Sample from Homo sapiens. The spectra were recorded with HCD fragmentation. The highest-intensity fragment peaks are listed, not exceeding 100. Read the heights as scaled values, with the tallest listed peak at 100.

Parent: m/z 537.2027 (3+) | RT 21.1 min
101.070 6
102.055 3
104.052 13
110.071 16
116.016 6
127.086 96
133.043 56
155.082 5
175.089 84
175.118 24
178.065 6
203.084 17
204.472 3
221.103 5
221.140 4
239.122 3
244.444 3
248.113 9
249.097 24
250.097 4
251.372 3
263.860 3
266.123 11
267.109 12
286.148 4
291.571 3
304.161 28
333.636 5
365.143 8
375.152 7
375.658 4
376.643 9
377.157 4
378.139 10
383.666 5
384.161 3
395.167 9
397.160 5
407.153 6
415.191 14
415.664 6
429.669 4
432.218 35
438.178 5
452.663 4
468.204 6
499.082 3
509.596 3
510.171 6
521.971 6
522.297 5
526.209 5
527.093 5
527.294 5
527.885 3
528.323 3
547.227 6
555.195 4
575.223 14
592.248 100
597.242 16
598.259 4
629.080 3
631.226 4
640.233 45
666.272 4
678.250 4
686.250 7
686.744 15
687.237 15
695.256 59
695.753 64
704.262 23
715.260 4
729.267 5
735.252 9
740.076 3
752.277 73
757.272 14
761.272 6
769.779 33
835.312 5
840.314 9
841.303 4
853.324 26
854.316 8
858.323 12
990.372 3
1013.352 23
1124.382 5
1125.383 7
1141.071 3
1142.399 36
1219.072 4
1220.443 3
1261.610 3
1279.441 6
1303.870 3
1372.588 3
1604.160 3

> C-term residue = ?
Arginine [R].

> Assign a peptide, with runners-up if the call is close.
AMQHQ(+0.98)C(+57.02)TC(+57.02)C(+57.02)QER (0.99)

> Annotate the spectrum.
| m/z | ion |
|---|---|
| 175.118 | y1 |
| 304.161 | y2 |
| 432.218 | y3 |
| 592.248 | y4 |
| 752.277 | y5 |
| 376.643 | y5++ |
| 853.324 | y6 |
| 1013.352 | y7 |
| 1142.399 | y8 |
| 640.233 | y9++ |
| 704.262 | y10++ |
| 769.779 | y11++ |
| 203.084 | b2 |
| 468.204 | b4 |
| 597.242 | b5 |
| 757.272 | b6 |
| 858.323 | b7 |
| 429.669 | b7++ |
| 286.148 | y2-H2O |
| 415.191 | y3-NH3 |
| 575.223 | y4-NH3 |
| 735.252 | y5-NH3 |
| 835.312 | y6-H2O |
| 1124.382 | y8-H2O |
| 1125.383 | y8-NH3 |
| 631.226 | y9-H2O++ |
| 695.256 | y10-H2O++ |
| 695.753 | y10-NH3++ |
| 761.272 | y11-NH3++ |
| 840.314 | b7-H2O |
| 175.089 | a2 |
| 266.123 | int(QH) |
| 267.109 | int(HQ(+0.98)) |
| 395.167 | int(QHQ(+0.98)) |
| 526.209 | int(MQHQ(+0.98)) |
| 555.195 | int(QHQ(+0.98)C(+57.02)) |
| 101.070 | immonium Q |
| 102.055 | immonium E |
| 104.052 | immonium M |
| 110.071 | immonium H |
| 133.043 | immonium C(cam) |

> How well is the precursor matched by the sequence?
Expected m/z 537.2040; deviation -2.4 ppm.

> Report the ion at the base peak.
m/z 592.248 represents y4, namely the last 4 residues (CQER), charge 1+.